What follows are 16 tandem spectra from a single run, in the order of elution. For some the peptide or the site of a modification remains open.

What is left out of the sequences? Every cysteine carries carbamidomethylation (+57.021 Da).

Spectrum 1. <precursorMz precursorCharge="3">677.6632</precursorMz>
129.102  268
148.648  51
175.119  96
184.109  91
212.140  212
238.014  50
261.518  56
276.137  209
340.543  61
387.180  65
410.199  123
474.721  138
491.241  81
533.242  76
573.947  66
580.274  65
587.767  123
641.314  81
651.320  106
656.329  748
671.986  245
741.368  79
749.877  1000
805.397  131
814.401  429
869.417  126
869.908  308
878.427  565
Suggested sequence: M[+15.9949]KQEPVKPEEGRDMANR
Assignment confidence: 0.99
Molecular formula: C82H139N27O29S2
Measured neutral mass: 2029.968 Da
Peaks accounted for: y1 at 175.119 | b2-CH4SO at 212.140 | b2 at 276.137 | y7 2+ at 410.199 | y8 2+ at 474.721 | y4 at 491.241 | b4 at 533.242 | y10 2+ at 587.767 | parent-CH4SO 3+ at 656.329 | parent-NH3 3+ at 671.986 | y13-NH3 2+ at 741.368 | y13 2+ at 749.877 | y14-H2O 2+ at 805.397 | y14 2+ at 814.401 | y15-H2O 2+ at 869.417 | y15-NH3 2+ at 869.908 | y15 2+ at 878.427

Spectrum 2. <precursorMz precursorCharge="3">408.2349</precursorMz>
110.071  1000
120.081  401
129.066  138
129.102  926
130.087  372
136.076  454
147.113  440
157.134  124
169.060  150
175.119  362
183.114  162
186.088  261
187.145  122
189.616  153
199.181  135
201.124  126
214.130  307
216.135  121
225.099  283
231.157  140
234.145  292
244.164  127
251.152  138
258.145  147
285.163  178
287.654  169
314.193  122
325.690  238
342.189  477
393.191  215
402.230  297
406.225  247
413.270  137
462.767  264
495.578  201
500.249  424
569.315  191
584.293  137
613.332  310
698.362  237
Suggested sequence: QGILLEHREK
Assignment confidence: 0.99
Molecular formula: C53H91N17O16
Measured neutral mass: 1221.683 Da
Peaks accounted for: imm. H at 110.071 | y1-H2O at 129.102 | y1-NH3 at 130.087 | y1 at 147.113 | b2-NH3 at 169.060 | b2 at 186.088 | y2-H2O at 258.145 | y4 2+ at 285.163 | parent-H2O 3+ at 402.230 | y6 2+ at 406.225 | y7 2+ at 462.767 | y4 at 569.315 | y5 at 698.362

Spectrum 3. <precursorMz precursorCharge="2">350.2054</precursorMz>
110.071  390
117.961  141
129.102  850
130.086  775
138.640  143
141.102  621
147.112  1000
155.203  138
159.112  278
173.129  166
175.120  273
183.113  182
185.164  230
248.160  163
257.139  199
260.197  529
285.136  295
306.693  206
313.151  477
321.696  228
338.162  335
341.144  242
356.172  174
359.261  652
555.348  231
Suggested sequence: unassigned
Measured neutral mass: 698.396 Da

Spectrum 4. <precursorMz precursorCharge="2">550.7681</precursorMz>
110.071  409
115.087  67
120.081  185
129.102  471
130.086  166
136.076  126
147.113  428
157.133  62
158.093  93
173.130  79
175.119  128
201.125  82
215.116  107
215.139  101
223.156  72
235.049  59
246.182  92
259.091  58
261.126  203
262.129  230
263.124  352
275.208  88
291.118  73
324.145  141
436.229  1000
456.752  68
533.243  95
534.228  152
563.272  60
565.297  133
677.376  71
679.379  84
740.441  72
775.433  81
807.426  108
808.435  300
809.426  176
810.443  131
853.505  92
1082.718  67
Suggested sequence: not identified
Measured neutral mass: 1099.522 Da

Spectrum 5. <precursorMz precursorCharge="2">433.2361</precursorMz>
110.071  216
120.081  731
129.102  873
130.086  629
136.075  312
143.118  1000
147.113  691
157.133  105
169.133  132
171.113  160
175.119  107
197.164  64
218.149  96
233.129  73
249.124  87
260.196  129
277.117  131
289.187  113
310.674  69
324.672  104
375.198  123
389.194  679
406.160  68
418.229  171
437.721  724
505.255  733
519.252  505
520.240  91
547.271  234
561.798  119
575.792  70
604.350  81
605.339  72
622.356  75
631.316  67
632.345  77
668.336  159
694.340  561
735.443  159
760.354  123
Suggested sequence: EELFSLK
Assignment confidence: 0.40
Runners-up: RSSSTISK (0.15); something unlisted (0.45)
More than one sequence is compatible with the scan.
Measured neutral mass: 864.458 Da
Peaks accounted for (top candidate): imm. F at 120.081 | y1-H2O at 129.102 | y1-NH3 at 130.086 | y1 at 147.113 | y2 at 260.196 | b4 at 519.252

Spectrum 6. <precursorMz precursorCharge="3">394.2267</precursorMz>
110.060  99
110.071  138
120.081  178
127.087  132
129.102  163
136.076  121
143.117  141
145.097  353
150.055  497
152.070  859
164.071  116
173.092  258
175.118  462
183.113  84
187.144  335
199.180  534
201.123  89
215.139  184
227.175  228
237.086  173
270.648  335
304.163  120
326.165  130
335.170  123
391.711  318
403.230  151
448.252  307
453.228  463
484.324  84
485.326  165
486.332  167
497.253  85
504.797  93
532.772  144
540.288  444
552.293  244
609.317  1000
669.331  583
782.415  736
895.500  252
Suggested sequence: ATLLLEHVER
Assignment confidence: 0.99
Molecular formula: C52H89N15O16
Measured neutral mass: 1179.658 Da
Peaks accounted for: imm. H at 110.071 | a2 at 145.097 | b2 at 173.092 | y1 at 175.118 | internal-TL-CO at 187.144 | internal-LL-CO at 199.180 | internal-TL at 215.139 | internal-LL at 227.175 | y4 2+ at 270.648 | y2 at 304.163 | y5-H2O 2+ at 326.165 | y5 2+ at 335.170 | y6 2+ at 391.711 | y3 at 403.230 | y7 2+ at 448.252 | y8 2+ at 504.797 | y4 at 540.288 | y5 at 669.331 | y6 at 782.415 | y7 at 895.500

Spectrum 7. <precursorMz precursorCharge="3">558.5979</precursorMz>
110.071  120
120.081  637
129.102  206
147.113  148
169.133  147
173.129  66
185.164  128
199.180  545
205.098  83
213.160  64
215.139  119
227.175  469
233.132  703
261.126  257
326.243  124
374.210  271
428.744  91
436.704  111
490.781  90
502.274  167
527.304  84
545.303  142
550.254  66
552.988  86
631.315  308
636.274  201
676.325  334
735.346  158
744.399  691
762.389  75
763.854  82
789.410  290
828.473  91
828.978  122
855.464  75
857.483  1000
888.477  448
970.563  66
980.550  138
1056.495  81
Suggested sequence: FGGQDIFM[+15.9949]TEEQKK
Assignment confidence: 0.90
Molecular formula: C73H112N18O25S
Measured neutral mass: 1672.772 Da
Peaks accounted for: imm. F at 120.081 | y1-H2O at 129.102 | y1 at 147.113 | b2 at 205.098 | y12 2+ at 735.346 | y6-H2O at 744.399 | y6 at 762.389 | y13 2+ at 763.854 | y8 at 1056.495
Further peaks fit a co-eluting peptide: M[+15.9949]ILLEVNNR [z=2] - b2 at 261.126 | b3 at 374.210 | y4 at 502.274 | y5 at 631.315 | y7 at 857.483 | y8 at 970.563

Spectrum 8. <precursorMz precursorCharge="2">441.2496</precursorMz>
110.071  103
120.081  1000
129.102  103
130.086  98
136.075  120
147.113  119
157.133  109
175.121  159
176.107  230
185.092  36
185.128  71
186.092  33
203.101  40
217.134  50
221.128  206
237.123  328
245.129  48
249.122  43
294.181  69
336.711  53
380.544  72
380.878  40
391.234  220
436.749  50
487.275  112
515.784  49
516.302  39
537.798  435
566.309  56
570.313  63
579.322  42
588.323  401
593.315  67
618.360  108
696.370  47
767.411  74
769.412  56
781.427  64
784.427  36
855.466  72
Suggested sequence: MVFLPFK
Assignment confidence: 0.25
Runners-up: something unlisted (0.75)
Measured neutral mass: 880.485 Da
Peaks accounted for: imm. F at 120.081 | y1-H2O at 129.102 | y1-NH3 at 130.086 | y1 at 147.113 | y2 at 294.181 | y3 at 391.234 | b5-H2O at 570.313 | b5 at 588.323

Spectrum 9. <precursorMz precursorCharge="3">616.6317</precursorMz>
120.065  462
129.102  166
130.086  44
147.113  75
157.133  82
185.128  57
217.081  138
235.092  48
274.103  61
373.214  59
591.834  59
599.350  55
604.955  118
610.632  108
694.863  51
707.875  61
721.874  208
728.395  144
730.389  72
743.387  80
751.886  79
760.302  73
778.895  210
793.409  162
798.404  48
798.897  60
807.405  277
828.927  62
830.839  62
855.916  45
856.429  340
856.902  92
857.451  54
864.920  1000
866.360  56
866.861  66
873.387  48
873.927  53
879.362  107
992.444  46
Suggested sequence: ISRLEEQLGRMENGDT
Assignment confidence: 0.99
Molecular formula: C74H126N24O29S
Measured neutral mass: 1846.873 Da
Peaks accounted for: y1 at 120.065 | y2-H2O at 217.081 | y2 at 235.092 | y3-H2O at 274.103 | b10 2+ at 591.834 | b5 at 599.350 | parent-H2O 3+ at 610.632 | b12 2+ at 721.874 | b6 at 728.395 | b13 2+ at 778.895 | b14-H2O 2+ at 798.404 | b14-NH3 2+ at 798.897 | b14 2+ at 807.405 | b15-H2O 2+ at 855.916 | b15 2+ at 864.920 | y8 at 879.362 | y9 at 992.444

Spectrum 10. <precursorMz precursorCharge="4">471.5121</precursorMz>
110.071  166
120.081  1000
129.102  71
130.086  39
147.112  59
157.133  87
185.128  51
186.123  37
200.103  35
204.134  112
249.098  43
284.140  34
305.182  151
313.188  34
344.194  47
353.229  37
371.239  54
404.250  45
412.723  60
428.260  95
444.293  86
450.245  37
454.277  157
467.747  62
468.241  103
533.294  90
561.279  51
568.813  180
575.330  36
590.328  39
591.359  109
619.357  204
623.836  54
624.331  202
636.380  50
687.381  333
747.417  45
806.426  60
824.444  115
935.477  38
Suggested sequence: RLTTFQALQHPWVTGK
Assignment confidence: 0.99
Molecular formula: C87H135N25O22
Measured neutral mass: 1882.019 Da
Peaks accounted for: imm. H at 110.071 | imm. F at 120.081 | y1-H2O at 129.102 | y1-NH3 at 130.086 | y1 at 147.112 | internal-AL-CO at 157.133 | internal-AL at 185.128 | b3 2+ at 186.123 | internal-QA at 200.103 | y2 at 204.134 | internal-PW at 284.140 | y3 at 305.182 | internal-QAL at 313.188 | y6 2+ at 344.194 | b3-H2O at 353.229 | b3 at 371.239 | y4 at 404.250 | y7 2+ at 412.723 | internal-ALQH at 450.245 | b4-H2O at 454.277 | y8-H2O 2+ at 467.747 | y8-NH3 2+ at 468.241 | y9 2+ at 533.294 | y10 2+ at 568.813 | y5 at 590.328 | a5 at 591.359 | b5 at 619.357 | y11-H2O 2+ at 623.836 | y11-NH3 2+ at 624.331 | y6 at 687.381 | b6 at 747.417 | y7-H2O at 806.426 | y7 at 824.444 | y8-NH3 at 935.477

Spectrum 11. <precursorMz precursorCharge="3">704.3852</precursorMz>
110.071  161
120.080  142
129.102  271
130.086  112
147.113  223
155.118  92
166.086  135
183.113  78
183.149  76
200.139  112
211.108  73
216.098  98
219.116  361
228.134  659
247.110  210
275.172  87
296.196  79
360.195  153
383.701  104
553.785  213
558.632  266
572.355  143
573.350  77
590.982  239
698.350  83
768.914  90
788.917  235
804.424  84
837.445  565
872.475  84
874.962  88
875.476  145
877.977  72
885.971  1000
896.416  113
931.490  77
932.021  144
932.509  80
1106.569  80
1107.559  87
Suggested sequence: INIPPPSVNRTEIVFTGEK
Assignment confidence: 0.90
Molecular formula: C95H155N25O29
Measured neutral mass: 2110.134 Da
Peaks accounted for: imm. F at 120.080 | y1-H2O at 129.102 | y1-NH3 at 130.086 | y1 at 147.113 | a2 at 200.139 | b2-NH3 at 211.108 | b2 at 228.134 | y16 3+ at 590.982 | y14 2+ at 788.917 | y15 2+ at 837.445 | y16 2+ at 885.971 | b9 at 932.509

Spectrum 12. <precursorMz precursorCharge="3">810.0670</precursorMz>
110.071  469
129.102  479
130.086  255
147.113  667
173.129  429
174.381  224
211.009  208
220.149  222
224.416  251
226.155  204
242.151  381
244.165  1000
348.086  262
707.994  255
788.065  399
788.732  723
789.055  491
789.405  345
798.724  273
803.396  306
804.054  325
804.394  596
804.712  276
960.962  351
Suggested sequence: no peptide assigned
Measured neutral mass: 2427.179 Da

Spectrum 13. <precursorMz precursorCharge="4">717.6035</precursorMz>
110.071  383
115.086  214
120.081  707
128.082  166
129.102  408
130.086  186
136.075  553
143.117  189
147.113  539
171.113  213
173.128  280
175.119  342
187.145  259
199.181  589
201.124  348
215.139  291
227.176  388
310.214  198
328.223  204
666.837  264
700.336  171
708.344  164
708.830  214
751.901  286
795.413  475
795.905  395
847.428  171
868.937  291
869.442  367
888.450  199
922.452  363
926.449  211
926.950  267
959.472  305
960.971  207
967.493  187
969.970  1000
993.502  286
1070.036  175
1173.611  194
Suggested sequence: TSEPSNLSISDFSGIQDELHHLRER
Assignment confidence: 0.90
Molecular formula: C121H191N37O44
Measured neutral mass: 2866.385 Da
Peaks accounted for: imm. H at 110.071 | imm. F at 120.081 | y1 at 175.119 | y10 2+ at 666.837 | y12 2+ at 751.901 | y13 2+ at 795.413 | y14 2+ at 868.937 | y14 2+ 13C at 869.442 | y15 2+ at 926.449 | y15 2+ 13C at 926.950 | y16-H2O 2+ at 960.971 | y16 2+ at 969.970 | y18 2+ at 1070.036

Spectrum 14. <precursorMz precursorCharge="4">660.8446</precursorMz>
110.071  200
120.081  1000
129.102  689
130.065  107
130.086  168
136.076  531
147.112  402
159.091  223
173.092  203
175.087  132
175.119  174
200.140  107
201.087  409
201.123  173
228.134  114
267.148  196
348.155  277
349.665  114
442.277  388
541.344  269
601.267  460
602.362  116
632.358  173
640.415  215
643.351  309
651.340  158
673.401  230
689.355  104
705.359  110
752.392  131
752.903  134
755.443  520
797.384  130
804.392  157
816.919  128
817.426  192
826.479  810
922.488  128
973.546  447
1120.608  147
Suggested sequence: ARSGDNPVYIWGHSLGTGVATNLVR
Assignment confidence: 0.90
Molecular formula: C116H182N36O35
Measured neutral mass: 2639.349 Da
Peaks accounted for: imm. H at 110.071 | imm. Y at 136.076 | imm. W at 159.091 | y1 at 175.119 | internal-GVA at 228.134 | b7 2+ at 349.665 | b6 at 601.267 | y5 at 602.362 | y6 at 673.401 | y7-NH3 at 755.443 | b8 at 797.384 | y17 2+ at 922.488

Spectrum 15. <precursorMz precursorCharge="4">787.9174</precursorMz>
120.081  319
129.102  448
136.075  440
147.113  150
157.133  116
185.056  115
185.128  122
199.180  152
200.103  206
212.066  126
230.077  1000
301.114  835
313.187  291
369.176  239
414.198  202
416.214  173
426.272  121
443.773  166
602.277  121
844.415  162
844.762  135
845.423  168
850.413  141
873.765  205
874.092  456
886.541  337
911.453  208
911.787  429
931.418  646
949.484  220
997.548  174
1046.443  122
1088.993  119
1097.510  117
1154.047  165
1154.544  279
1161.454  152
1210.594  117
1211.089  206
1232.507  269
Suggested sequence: FPLIEQTYYPNHREM[+15.9949]LTLPTFPVVVK
Assignment confidence: 0.60
Runners-up: something unlisted (0.40)
Measured neutral mass: 3147.640 Da
Peaks accounted for: imm. F at 120.081 | y1-H2O at 129.102 | imm. Y at 136.075 | y1 at 147.113 | y8 2+ at 443.773 | y8 at 886.541 | y17 2+ at 997.548

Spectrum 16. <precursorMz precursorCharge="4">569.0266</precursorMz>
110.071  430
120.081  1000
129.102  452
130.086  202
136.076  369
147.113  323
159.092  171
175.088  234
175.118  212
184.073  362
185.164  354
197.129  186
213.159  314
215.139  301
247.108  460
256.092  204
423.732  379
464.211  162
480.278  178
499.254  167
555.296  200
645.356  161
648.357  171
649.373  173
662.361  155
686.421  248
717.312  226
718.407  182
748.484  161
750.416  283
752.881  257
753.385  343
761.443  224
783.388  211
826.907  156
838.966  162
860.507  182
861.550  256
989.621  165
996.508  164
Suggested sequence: GSELESAM[+15.9949]ETLINVFHAHSGK
Assignment confidence: 0.90
Molecular formula: C97H153N27O34S
Measured neutral mass: 2272.077 Da
Peaks accounted for: imm. H at 110.071 | imm. F at 120.081 | y1-H2O at 129.102 | y1-NH3 at 130.086 | y1 at 147.113 | b3-H2O at 256.092 | y10 2+ at 555.296 | y12 2+ at 662.361 | y7 at 783.388 | y15-H2O 2+ at 826.907 | y9 at 996.508

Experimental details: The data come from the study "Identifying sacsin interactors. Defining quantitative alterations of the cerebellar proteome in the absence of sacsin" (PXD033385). The study's record names Homo sapiens and Mus musculus. The sample: strain: C57BL/6; material: cerebellum; genotype: Sacs knockout; extract: whole tissue lysate (8 M urea); method: Orbitrap Exploris 480. Proteins were proteolysed with trypsin. The experiment used HCD for fragmentation.